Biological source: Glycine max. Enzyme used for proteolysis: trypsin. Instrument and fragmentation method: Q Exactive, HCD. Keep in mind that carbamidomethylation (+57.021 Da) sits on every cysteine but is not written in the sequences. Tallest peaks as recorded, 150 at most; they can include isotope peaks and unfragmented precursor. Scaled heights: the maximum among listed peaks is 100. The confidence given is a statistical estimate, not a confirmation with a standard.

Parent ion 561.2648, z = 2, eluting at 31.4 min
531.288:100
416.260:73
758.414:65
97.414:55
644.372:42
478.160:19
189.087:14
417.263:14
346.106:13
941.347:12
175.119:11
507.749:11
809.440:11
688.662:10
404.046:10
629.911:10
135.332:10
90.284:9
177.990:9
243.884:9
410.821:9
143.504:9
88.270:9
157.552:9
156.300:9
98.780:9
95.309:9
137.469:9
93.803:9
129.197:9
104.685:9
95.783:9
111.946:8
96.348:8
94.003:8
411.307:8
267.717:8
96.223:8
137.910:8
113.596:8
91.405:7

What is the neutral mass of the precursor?
1120.515 Da, the result of (m/z minus 1.00728) times 2.

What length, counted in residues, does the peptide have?
Peptide length = 10 residues.

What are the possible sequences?
1) DTM[Oxidation]NIN[Deamidated]GLAR - very strong, 99%

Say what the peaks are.
175.119: y_1
189.087: a_2
346.106: b_3-H2O
416.260: y_4
417.263: y_4 isotope
478.160: b_4
531.288: y_5
644.372: y_6
758.414: y_7